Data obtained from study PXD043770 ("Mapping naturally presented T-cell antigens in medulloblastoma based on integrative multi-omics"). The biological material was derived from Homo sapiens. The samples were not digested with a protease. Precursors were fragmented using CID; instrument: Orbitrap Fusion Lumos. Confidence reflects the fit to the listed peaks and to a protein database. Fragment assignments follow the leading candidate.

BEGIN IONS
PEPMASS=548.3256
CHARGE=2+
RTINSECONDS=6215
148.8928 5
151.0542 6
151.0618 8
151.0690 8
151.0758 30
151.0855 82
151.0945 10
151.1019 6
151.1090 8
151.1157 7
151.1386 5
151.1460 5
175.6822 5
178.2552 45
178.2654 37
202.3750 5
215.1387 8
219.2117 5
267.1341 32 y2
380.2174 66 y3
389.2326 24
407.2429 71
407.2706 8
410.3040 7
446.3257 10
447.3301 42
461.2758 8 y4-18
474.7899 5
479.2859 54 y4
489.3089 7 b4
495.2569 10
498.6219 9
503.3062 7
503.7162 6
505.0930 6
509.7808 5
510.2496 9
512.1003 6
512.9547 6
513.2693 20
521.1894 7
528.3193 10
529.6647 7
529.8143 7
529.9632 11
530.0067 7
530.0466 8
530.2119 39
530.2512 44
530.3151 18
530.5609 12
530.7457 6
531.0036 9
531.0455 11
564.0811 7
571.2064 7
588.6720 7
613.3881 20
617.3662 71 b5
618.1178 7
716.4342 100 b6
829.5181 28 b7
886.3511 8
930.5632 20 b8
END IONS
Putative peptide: LYVLQVLTF (99%)
Modified residues: none; Elemental formula: C55H86N10O13; Theoretical neutral mass: 1094.6376 Da; Error: -0.9 ppm; Intensity explained: 33%; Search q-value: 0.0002; Precursor neutral mass: 1094.637 Da